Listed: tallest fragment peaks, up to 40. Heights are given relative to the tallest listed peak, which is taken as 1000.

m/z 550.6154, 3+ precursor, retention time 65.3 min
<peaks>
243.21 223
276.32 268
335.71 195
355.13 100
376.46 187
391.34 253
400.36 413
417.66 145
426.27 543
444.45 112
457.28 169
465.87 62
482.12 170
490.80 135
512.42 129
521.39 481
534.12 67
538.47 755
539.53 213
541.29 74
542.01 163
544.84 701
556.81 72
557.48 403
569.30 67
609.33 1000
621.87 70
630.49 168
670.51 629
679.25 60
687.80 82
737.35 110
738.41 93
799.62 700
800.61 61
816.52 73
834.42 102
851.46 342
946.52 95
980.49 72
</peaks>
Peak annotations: 609.33 is y5, 538.47 is y4, 544.84 is p-H2O^3, 799.62 is b5, 670.51 is b4, 426.27 is y7^2, 521.39 is b7^2, 400.36 is b5^2, 557.48 is b3, 851.46 is y7, 276.32 is y2, 391.34 is y3, 539.53 is y4 M+1, 457.28 is b6^2, 630.49 is b9^2, 490.80 is y8^2, 512.42 is b7-H2O^2, 444.45 is b2, 737.35 is y6, 834.42 is y7-NH3, 687.80 is b10^2, 980.49 is y8, 556.81 is b8^2, 800.61 is b5 M+1
Likeliest peptide: (+229.16)-VDILENQAM(+15.99)DTR
Probability: 99%
Monoisotopic mass: 1648.8293 Da
Precursor error: -3.0 ppm
Share of listed intensity explained: 81%
Bonds covered: 9 of 11
Organism: Mus musculus
Order not shown by the fragments: V1-D2, T11-R12

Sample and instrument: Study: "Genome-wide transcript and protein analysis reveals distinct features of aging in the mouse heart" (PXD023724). Species of origin: Mus musculus. Sample details: strain: Diversity Outbred; material: heart; mixed in run: 10 mice of ages 6, 12 and 18 months, both sexes. Proteins were subjected to digestion with trypsin. For these measurements the instrument was Orbitrap Fusion and fragmentation was done by CID. MS2 resolution: low (0.5 m/z tolerance).